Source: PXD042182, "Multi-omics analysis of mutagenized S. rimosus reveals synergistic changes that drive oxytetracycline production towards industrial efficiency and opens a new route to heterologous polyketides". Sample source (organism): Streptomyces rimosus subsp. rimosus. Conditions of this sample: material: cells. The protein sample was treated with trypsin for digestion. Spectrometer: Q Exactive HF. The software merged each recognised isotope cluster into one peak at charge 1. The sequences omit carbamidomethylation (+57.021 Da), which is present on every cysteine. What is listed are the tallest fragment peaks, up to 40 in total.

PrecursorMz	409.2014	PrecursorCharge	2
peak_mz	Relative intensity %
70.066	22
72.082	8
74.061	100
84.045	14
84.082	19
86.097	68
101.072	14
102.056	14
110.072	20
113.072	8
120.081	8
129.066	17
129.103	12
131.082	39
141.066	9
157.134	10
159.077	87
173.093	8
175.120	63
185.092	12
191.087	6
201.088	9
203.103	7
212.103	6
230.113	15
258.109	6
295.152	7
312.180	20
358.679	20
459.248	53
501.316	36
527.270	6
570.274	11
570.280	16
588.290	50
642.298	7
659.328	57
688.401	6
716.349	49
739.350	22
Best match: TGAEFHR (99%)
Modifications: none
Elemental formula: C35H52N12O11
Calculated monoisotopic mass: 816.3879 Da
Intensity explained: 74%
Bond coverage: 6 of 6
Protein's organism: Streptomyces rimosus
Order not shown by the fragments: none
Annotation: 175.120 [y1], 312.180 [y2], 459.248 [y3], 588.290 [y4], 659.328 [y5], 716.349 [y6], 358.679 [y6 2+], 159.077 [b2], 230.113 [b3], 295.152 [y2-NH3], 570.280 [y4-H2O], 642.298 [y5-NH3], 141.066 [b2-H2O], 212.103 [b3-H2O], 74.061 [a1], 131.082 [a2], 101.072 [internal GA-CO], 129.066 [internal GA], 173.093 [internal AE-CO], 201.088 [internal AE], 258.109 [internal GAE], 84.045 [imm(E-H2O)], 102.056 [imm(E)], 110.072 [imm(H)], 120.081 [imm(F)]